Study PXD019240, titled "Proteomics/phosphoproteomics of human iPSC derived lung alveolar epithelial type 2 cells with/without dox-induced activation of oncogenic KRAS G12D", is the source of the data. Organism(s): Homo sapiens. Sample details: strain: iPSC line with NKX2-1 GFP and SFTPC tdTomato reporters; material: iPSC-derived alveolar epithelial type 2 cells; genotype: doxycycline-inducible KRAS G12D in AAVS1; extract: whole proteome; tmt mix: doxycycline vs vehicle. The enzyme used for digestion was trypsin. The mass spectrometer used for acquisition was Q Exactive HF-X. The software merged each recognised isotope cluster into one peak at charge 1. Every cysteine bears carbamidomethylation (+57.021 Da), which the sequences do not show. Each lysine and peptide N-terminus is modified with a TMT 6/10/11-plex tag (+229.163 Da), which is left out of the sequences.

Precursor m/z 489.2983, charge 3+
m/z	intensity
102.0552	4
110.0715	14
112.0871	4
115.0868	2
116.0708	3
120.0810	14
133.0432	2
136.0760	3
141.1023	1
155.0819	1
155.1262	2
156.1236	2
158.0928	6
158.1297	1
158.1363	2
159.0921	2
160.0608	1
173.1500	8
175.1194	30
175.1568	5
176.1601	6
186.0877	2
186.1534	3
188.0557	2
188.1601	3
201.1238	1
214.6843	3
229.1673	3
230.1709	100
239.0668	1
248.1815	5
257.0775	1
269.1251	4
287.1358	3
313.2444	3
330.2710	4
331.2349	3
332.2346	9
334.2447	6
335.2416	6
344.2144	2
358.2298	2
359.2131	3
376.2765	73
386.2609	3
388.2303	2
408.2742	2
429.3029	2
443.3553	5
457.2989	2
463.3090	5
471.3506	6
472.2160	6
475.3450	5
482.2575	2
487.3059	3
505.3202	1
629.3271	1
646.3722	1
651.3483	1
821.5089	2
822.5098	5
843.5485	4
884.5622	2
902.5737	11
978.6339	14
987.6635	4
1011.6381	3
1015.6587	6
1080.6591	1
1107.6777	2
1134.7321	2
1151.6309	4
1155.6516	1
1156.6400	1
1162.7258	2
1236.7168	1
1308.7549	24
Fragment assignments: intact tag 230.17 | y1 175.12 | Imm-F 120.08 | b4 902.57 | b5 1015.66 | y1-NH3 158.09 | Imm-E 102.06 | a5 987.66 | Imm-R-NH3 112.09 | b1 359.21 | y2-NH3 287.14 | a6 1134.73 | y7 1107.68 | b6 1162.73 | b4-H2O 884.56 | b3²⁺ 408.27 | y5 651.35
Best hit: EKVSLFER
Conf.: 99%
Chemical formula: C61[13C]8H114N14[15N]2O18
Monoisotopic mass: 1464.8706 Da
Error: +1.7 ppm
Explained intensity: 40%
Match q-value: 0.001
Organism: Homo sapiens
Observed mass: 1464.873 Da
Order not fixed by the main ion series: K2-V3